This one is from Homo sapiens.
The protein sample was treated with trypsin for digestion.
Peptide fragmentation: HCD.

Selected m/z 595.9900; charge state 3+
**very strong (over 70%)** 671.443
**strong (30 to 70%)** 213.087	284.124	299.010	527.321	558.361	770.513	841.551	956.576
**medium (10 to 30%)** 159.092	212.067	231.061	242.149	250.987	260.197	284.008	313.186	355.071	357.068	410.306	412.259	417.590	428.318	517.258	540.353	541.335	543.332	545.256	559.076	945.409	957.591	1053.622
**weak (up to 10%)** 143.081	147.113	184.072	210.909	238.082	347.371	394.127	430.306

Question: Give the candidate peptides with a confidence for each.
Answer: WGGMISTPDAVLQAVIK
Probability: 99%

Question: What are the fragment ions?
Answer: y1 at 147.11 | Imm-W at 159.09 | int(PD) at 213.09 | int(LQ) at 242.15 | y2 at 260.20 | int(PDA) at 284.12 | int(LQA) at 313.19 | y4 at 430.31 | a5 at 517.26 | y10 2+ at 527.32 | y5-NH3 at 541.34 | b5 at 545.26 | y5 at 558.36 | y6 at 671.44 | y7 at 770.51 | y8 at 841.55 | b9 at 945.41 | y9 at 956.58 | y10 at 1053.62